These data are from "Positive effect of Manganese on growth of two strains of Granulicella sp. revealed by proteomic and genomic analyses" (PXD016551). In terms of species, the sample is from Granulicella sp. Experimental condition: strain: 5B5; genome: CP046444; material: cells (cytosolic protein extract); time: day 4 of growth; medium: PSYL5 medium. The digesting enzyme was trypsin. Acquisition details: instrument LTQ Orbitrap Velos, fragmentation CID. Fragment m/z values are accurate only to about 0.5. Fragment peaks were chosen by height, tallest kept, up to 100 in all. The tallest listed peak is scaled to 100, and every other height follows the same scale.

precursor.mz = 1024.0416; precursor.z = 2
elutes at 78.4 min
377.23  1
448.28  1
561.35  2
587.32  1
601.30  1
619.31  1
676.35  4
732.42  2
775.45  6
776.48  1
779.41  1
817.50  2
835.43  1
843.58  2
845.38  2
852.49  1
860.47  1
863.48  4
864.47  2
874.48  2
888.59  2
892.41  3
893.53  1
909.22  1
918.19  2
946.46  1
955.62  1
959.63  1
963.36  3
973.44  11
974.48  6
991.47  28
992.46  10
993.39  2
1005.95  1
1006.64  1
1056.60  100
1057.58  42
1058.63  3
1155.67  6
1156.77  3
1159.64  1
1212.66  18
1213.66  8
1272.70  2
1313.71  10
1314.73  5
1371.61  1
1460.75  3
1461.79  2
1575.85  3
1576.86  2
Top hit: VLMQDFTGVPAIVDLAAMR
How sure: near certain
Mods: none
Chemical formula: C91H151N23O26S2
Mass error: +2.2 ppm
Share of listed intensity explained: 85%
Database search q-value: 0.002
Measured neutral mass: 2046.069 Da
Labelled peaks: 377.23 y3, 448.28 y4, 561.35 y5, 676.35 y6, 775.45 y7, 776.48 y7 iso1, 817.50 b7-H2O, 892.41 b8, 893.53 b8 iso1, 918.19 y17^2, 973.44 b9-H2O, 991.47 b9, 992.46 b9 iso1, 1056.60 y10, 1057.58 y10 iso1, 1155.67 y11, 1156.77 y11 iso1, 1212.66 y12, 1213.66 y12 iso1, 1272.70 b12, 1313.71 y13, 1314.73 y13 iso1, 1460.75 y14, 1461.79 y14 iso1, 1575.85 y15, 1576.86 y15 iso1